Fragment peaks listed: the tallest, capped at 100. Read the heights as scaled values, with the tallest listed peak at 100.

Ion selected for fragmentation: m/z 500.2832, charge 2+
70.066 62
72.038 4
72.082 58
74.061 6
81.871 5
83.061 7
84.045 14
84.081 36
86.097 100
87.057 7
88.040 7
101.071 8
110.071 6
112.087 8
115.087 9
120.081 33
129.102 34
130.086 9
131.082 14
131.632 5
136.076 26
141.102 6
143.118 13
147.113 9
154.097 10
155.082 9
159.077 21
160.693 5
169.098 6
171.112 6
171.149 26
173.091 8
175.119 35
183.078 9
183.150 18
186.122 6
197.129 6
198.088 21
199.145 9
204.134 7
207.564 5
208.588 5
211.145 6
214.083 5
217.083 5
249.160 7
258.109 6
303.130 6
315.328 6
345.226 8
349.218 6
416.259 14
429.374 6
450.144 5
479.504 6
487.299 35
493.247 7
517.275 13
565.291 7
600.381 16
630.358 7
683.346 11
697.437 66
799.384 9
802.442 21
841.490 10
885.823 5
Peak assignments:
ion	m/z
y1+	175.12
y4+	416.26
y5+	487.30
y6+	600.38
y7+	697.44
y7++	349.22
y9+	841.49
b2+	159.08
b4+	303.13
b3-H2O+	198.09
a2+	131.08
internal-GI-CO	143.12
internal-GI	171.11
internal-PL-CO	183.15
internal-PL	211.15
immonium P	70.07
immonium L/I	86.10
immonium R-NH3	112.09
Top candidate: ASGSPLAGIAR, 0.99
Chemical formula: C42H74N14O14
Theoretical neutral mass: 998.5509 Da
Precursor error: +1.0 ppm
Observed mass: 998.552 Da

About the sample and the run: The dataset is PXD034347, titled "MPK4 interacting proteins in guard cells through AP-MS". The sample was obtained from Arabidopsis thaliana. Experimental condition: treatment: bait: anti-FLAG immunoprecipitation; extract: anti-FLAG immunoprecipitate. The proteins were cleaved with trypsin. For these measurements the instrument was Q Exactive and fragmentation was done by HCD.